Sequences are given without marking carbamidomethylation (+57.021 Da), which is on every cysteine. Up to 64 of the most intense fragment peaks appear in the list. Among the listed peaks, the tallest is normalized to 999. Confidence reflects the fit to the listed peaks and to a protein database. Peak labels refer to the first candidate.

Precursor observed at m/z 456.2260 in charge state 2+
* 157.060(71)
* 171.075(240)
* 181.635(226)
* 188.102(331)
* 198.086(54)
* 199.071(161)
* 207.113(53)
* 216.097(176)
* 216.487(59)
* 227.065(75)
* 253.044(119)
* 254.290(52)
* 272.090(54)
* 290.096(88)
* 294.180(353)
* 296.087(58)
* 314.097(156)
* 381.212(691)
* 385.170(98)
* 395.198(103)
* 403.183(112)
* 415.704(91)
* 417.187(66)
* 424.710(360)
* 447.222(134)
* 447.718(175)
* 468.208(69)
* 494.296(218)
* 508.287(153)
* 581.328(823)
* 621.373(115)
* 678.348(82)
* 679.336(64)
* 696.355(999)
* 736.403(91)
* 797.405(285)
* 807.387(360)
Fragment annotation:
m/z 294.18: y2+
m/z 381.21: y3+
m/z 494.30: y4+
m/z 581.33: y5+
m/z 696.36: y6+
m/z 797.41: y7+
m/z 216.10: b2+
m/z 678.35: y6-H2O+
m/z 198.09: b2-H2O+
m/z 199.07: b2-NH3+
m/z 314.10: b3-NH3+
m/z 188.10: a2+
m/z 447.22: p-H2O++
m/z 403.18: DSLS internal
Call: NTDSLSFK
Estimated confidence: firm, 99%
Modified residues: none | Monoisotopic mass: 910.4396 Da | Error: -2.4 ppm | Intensity explained: 62% | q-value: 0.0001 | Protein's organism: Saccharomyces cerevisiae | Residues whose order the peaks leave open: F7-K8

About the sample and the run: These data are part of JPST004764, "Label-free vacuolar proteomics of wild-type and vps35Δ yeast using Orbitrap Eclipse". The origin of the sample is Saccharomyces cerevisiae. The protein sample was treated with trypsin for digestion. Measured on Orbitrap Eclipse (HCD).